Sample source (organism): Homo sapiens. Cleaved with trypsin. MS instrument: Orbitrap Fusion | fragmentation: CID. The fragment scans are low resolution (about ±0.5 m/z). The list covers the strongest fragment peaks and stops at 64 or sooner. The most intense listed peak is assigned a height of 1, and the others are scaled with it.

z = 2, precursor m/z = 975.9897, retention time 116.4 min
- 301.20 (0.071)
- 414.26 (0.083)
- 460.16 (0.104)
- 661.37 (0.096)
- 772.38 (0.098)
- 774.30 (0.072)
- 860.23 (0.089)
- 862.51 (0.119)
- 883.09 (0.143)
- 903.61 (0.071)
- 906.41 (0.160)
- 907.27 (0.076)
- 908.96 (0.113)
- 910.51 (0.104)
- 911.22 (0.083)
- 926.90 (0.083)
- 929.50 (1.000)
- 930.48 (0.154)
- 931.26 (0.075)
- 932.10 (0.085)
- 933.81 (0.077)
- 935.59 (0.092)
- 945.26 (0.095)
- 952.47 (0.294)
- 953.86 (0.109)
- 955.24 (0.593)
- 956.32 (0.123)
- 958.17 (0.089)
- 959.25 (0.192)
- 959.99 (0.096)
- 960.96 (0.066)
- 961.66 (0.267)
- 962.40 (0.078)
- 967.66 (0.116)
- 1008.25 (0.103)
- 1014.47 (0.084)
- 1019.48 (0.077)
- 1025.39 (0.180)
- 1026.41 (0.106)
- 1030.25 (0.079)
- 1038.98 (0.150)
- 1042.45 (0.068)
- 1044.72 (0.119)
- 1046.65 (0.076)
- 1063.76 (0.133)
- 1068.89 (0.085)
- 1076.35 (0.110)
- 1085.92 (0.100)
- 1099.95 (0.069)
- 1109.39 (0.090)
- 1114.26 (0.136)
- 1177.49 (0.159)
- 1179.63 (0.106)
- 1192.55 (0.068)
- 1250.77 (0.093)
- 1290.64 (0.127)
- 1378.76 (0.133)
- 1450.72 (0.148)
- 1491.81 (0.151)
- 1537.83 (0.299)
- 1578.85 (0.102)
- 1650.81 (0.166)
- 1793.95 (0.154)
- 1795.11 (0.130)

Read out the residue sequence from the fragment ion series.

Precursor: m/z 975.9897; charge: 2+; neutral mass: 1949.965 Da.

The y ions, taken from the C-terminus, build up from water plus a proton (19.018):
y? 460.16: +441.14 = a gap of unknown composition
y? 772.38: +312.22 = tentatively R + R
y? 903.61: +131.23 = M
y? 1063.76: +160.15 = C(+57.02)
y? 1177.49: +113.73 = N
y? 1290.64: +113.15 = L/I
y? 1450.72: +160.08 = C(+57.02)
y? 1537.83: +87.11 = S
y? 1650.81: +112.98 = L/I
Delta mass, final y ion to intact peptide (MH+): 300.16 = A with the terminal +229.16

b series read N-terminus first; origin at a proton (1.007):
b1 301.20: +300.19 = A with the terminal +229.16
b2 414.26: +113.06 = L/I
b4 661.37: +247.11 = a gap that fits C(+57.02) + S (order open)
b5 774.30: +112.93 = L/I
b? 1179.63: +405.33 = a gap of unknown composition
b? 1250.77: +71.14 = A
b? 1378.76: +127.99 = Q
b? 1491.81: +113.05 = L/I
b? 1578.85: +87.04 = S
What remains between the final b ion and the whole peptide (MH+, less water)? 354.11 = a gap of unknown composition

The steps fix [TMT6plex]-ALSC[Carbamidomethyl]LNC[Carbamidomethyl]MAQLS<gap 354.11>, where a mass stands for residues that they leave open. L = Leu or Ile.

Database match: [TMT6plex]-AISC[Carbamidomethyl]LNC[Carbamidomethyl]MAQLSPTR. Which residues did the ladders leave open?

354.11 = PTR (calculated 354.202)
Peptide mass: 1949.969 Da (calculated).

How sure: very high
Fragment assignments:
301.20	b1
414.26	b2
460.16	y4
661.37	b4
772.38	y7
774.30	b5
903.61	y8
1046.65	y9-NH3
1063.76	y9
1177.49	y10
1179.63	b8
1250.77	b9
1290.64	y11
1378.76	b10
1450.72	y12
1491.81	b11
1537.83	y13
1578.85	b12
1650.81	y14